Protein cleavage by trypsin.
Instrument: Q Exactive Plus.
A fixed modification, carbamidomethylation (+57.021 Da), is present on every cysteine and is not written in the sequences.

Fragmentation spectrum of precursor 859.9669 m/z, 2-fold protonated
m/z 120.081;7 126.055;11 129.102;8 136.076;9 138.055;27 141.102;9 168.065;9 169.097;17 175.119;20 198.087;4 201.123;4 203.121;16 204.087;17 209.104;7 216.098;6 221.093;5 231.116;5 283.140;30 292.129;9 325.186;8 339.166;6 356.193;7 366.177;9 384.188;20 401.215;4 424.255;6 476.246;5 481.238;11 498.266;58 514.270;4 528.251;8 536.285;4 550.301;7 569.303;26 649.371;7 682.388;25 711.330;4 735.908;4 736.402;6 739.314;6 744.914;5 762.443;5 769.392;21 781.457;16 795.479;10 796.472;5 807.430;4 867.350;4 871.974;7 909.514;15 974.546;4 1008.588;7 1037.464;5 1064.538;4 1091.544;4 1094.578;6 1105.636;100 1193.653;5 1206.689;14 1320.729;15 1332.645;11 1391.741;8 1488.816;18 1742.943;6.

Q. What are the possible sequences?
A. MVPANTPVQVIAPPER
Probability correct: 99%

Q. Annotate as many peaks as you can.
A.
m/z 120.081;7 [unassigned] 126.055;11 [unassigned] 129.102;8 [unassigned] 136.076;9 [unassigned] 138.055;27 [unassigned] 141.102;9 [int PA-CO] 168.065;9 [unassigned] 169.097;17 [int PA] 175.119;20 [y1] 198.087;4 [int NT-H2O] 201.123;4 [unassigned] 203.121;16 [a2] 204.087;17 [unassigned] 209.104;7 [unassigned] 216.098;6 [int NT] 221.093;5 [unassigned] 231.116;5 [b2] 283.140;30 [int PAN] 292.129;9 [unassigned] 325.186;8 [int PVQ] 339.166;6 [unassigned] 356.193;7 [unassigned] 366.177;9 [unassigned] 384.188;20 [y3-NH3] 401.215;4 [y3] 424.255;6 [int PVQV] 476.246;5 [unassigned] 481.238;11 [y4-NH3] 498.266;58 [y4] 514.270;4 [unassigned] 528.251;8 [unassigned] 536.285;4 [unassigned] 550.301;7 [unassigned] 569.303;26 [y5] 649.371;7 [unassigned] 682.388;25 [y6] 711.330;4 [unassigned] 735.908;4 [y14-H2O++] 736.402;6 [y14-NH3++] 739.314;6 [unassigned] 744.914;5 [y14++] 762.443;5 [unassigned] 769.392;21 [unassigned] 781.457;16 [y7] 795.479;10 [unassigned] 796.472;5 [unassigned] 807.430;4 [unassigned] 867.350;4 [unassigned] 871.974;7 [unassigned] 909.514;15 [y8] 974.546;4 [unassigned] 1008.588;7 [y9] 1037.464;5 [unassigned] 1064.538;4 [unassigned] 1091.544;4 [unassigned] 1094.578;6 [unassigned] 1105.636;100 [y10] 1193.653;5 [unassigned] 1206.689;14 [y11] 1320.729;15 [y12] 1332.645;11 [unassigned] 1391.741;8 [unassigned] 1488.816;18 [y14] 1742.943;6 [unassigned].